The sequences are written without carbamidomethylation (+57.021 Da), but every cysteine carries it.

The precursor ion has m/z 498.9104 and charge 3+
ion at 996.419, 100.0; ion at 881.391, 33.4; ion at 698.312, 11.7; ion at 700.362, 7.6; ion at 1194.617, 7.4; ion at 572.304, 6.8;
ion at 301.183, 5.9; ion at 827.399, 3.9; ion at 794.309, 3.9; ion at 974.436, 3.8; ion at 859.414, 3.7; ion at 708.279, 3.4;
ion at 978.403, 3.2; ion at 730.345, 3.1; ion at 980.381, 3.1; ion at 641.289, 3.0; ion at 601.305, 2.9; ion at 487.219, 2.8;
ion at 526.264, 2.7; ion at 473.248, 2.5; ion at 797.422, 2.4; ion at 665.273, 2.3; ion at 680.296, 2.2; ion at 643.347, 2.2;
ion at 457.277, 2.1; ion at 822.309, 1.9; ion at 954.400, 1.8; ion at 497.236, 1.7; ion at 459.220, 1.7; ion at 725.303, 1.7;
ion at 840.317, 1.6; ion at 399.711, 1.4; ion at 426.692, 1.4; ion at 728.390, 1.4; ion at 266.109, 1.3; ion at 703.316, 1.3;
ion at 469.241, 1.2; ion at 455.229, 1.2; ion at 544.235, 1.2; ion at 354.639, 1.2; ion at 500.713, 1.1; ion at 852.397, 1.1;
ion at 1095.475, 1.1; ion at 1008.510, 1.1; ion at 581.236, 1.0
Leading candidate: GDKGEPGGPGADGVPGK
Conf.: 99%
PTMs: none | Molecular formula: C62H99N19O24 | Bonds covered: 9 of 16
Ions assigned: 301.183 [y3], 426.692 [b10²⁺], 457.277 [y5], 459.220 [a5], 487.219 [b5], 497.236 [internal PGADGV], 572.304 [y6], 641.289 [b7], 643.347 [y7], 680.296 [b8-H2O], 698.312 [b8], 700.362 [y8], 797.422 [y9], 852.397 [b10], 1008.510 [y12], 1095.475 [b13]

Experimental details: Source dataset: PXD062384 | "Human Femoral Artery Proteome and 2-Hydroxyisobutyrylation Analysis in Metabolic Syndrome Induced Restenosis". Sample species: Homo sapiens. The peptides result from digestion with trypsin. Recorded on timsTOF Pro. The peak lists were processed by MaxQuant, which moves fragments of known charge to their 1+ m/z.